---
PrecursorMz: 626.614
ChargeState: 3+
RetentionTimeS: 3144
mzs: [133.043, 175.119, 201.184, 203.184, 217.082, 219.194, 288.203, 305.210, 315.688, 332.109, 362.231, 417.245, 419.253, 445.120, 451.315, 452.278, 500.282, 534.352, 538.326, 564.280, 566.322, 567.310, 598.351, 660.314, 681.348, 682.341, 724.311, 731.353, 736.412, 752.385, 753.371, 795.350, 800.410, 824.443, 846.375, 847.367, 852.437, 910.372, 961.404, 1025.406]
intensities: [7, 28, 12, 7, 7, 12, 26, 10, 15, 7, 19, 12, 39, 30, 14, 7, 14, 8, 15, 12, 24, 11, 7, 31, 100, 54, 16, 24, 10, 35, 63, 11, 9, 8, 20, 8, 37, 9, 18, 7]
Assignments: y1 = 175.12 | y2 = 288.20 | y3 = 417.25 | y4 = 564.28 | y5 = 724.31 | y6 = 795.35 | y7 = 910.37 | y8 = 1025.41 | b1 = 362.23 | b2 = 419.25 | b3 = 566.32 | b4 = 681.35 | b5 = 752.39 | y4-CH4SO = 500.28 | y5-CH4SO = 660.31 | y6-CH4SO = 731.35 | y7-CH4SO = 846.38 | y8-CH4SO = 961.40 | a3 = 538.33 | internal TD = 217.08 | internal TDD = 332.11 | immonium C(cam) = 133.04 | cleaved tag = 305.21 | b4+i = 682.34 | y7-CH4SO+i = 847.37
Best hit: [iTRAQ8plex]-GGFDATDDAC[Carbamidomethyl]M[Oxidation]ELR
ID confidence: 99%
Mods: an iTRAQ 8-plex tag on the N-terminus, carbamidomethylation on C10 and oxidation on M11; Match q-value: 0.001; Protein: Bromodomain adjacent to zinc finger domain protein 1A (Baz1a, F1M4U9); Position in protein: 577-590; Residues whose order the peaks leave open: none

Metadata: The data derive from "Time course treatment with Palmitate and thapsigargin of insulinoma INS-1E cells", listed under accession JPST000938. Species sampled: Rattus rattus. Recorded for this sample: material: INS-1E insulinoma cells; strain: INS-1E. Cleaved with trypsin. The peptide ions were fragmented by HCD; the mass spectrometer was LTQ Orbitrap Velos.